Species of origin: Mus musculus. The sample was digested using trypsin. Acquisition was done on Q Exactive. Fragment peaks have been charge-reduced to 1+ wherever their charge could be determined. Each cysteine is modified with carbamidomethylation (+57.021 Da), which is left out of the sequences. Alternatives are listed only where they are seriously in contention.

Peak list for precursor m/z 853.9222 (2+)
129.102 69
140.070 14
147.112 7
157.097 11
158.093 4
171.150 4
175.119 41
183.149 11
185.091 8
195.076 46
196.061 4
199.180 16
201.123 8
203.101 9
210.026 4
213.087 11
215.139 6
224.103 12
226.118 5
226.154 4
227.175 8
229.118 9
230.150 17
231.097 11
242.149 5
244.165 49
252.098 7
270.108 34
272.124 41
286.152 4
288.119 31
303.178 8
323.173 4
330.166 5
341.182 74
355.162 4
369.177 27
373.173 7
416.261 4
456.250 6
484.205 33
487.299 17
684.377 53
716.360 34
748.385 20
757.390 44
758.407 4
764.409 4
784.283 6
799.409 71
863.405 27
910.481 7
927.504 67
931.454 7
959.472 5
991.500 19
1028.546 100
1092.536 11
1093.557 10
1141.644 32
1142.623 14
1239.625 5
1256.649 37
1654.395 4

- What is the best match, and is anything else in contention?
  {"ETGVDLTKDNM(ox)ALQR": 0.99}

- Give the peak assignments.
  y1: 175.119
y2: 303.178
y3: 416.261
y4: 487.299
y6: 748.385
y7: 863.405
y8: 991.500
y9: 1092.536
b2: 231.097
b3: 288.119
b9: 959.472
y1-NH3: 158.093
y2-NH3: 286.152
y6-CH4SO: 684.377
y7-CH4SO: 799.409
y8-CH4SO: 927.504
y9-CH4SO: 1028.546
b2-H2O: 213.087
b3-H2O: 270.108
b4-H2O: 369.177
b5-H2O: 484.205
a2: 203.101
internal-GVD: 272.124
internal-DLT: 330.166
internal-TGVD: 373.173

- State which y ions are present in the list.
  y1, y2, y3, y4, y6, y7, y8 and y9.

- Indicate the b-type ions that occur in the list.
  b2, b3 and b9.

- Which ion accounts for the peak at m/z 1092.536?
  The peak at m/z 1092.536 belongs to y9, i.e. the last 9 residues (TKDNMALQR), charge 1+.